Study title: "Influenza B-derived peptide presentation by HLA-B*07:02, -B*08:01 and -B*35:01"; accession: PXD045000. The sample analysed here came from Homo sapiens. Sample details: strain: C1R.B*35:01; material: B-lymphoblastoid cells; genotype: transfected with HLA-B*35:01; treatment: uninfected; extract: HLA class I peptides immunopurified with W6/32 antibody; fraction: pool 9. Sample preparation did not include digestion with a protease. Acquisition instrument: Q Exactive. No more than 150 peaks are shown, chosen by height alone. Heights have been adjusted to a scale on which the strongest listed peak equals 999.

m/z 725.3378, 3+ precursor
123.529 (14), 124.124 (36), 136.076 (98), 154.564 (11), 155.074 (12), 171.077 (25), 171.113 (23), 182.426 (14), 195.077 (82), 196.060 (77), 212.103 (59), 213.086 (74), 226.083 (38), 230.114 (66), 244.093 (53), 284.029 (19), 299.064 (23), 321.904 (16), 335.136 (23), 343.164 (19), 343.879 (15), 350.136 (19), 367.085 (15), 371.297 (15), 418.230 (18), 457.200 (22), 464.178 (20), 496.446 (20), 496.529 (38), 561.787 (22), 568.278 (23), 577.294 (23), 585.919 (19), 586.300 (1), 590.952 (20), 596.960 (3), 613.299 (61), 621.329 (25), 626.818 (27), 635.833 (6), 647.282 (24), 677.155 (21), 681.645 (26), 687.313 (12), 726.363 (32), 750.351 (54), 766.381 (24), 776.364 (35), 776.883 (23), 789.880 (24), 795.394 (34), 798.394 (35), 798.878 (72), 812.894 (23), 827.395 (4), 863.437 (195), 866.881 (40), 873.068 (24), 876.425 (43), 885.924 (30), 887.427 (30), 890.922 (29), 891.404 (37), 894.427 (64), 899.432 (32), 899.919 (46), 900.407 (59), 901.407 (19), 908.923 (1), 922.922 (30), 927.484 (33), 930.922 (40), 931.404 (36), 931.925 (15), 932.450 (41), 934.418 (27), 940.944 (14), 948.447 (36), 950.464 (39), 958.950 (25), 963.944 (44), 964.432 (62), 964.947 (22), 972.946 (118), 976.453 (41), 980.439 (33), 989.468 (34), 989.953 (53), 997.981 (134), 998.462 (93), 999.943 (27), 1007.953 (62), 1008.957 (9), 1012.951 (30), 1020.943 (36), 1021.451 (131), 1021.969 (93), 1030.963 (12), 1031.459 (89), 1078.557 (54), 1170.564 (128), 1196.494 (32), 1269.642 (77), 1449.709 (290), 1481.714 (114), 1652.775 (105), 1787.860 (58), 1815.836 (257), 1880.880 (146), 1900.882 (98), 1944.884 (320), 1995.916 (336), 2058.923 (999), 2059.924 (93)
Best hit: TPEERHLSKM[Oxidation]QQNGYENP (99%)
PTMs: oxidation on M10
Theoretical neutral mass: 2172.9858 Da
Mass error: +2.6 ppm
Explained intensity: 51%
Backbone bonds with an ion: 12 of 17
Protein: Amyloid-beta precursor protein (APP, P05067)
Location: 743-760
Measured neutral mass: 2172.992 Da
Residues whose order the peaks leave open: T1-E4, M10-Q12
Ions assigned:
2058.923	b17
1944.884	b16
1815.836	b15
863.437	b7
1880.880	b16-64
1021.451	b17-17^2
972.946	b16^2
1481.714	b12
1652.775	b14
136.076	immonium Y
2059.924	b17 iso1
213.086	y2-17
230.114	y2
964.432	b16-17^2
613.299	b5
212.103	y2-18
750.351	b6
1078.557	b9
244.093	internal-EN
899.919	b15-17^2
963.944	b16-18^2
932.450	b8-18
950.464	b8
226.083	internal-EN-18
931.404	y8-18
798.394	b13^2
899.432	b15-18^2
789.880	b13-17^2
647.282	y11-18^2
171.113	a2
335.136	internal-NGY
457.200	b4
464.178	internal-NGYE
350.136	internal-GYE